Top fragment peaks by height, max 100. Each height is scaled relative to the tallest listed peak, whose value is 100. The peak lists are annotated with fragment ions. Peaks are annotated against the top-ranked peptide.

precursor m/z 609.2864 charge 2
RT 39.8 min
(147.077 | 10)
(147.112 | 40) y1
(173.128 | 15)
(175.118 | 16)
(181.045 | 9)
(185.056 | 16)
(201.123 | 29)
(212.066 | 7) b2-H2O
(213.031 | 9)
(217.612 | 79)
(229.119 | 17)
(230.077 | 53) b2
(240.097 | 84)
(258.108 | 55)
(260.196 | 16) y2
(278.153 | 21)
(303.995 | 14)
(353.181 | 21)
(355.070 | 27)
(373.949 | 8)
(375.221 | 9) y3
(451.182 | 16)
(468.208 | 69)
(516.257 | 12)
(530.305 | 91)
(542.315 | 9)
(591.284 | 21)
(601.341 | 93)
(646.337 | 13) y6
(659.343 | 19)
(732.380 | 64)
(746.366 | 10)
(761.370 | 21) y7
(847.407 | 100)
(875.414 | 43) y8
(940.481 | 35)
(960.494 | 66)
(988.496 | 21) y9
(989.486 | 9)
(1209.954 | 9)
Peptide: DNLNDDGVDLK 99%
PTMs: none; Formula: C49H80N14O22; Calculated mass: 1216.5572 Da; Intensity explained: 18%; Bonds covered: 7 of 10; Taxon: Bos taurus; Order not shown by the fragments: D1-N2, D6-V8

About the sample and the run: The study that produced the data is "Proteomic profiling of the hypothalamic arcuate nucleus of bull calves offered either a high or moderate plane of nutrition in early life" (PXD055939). Sample source (organism): Bos taurus. Sample details: material: hypothalamic arcuate nucleus. The proteins underwent trypsin digestion. Instrument: Q Exactive HF (fragmentation by HCD).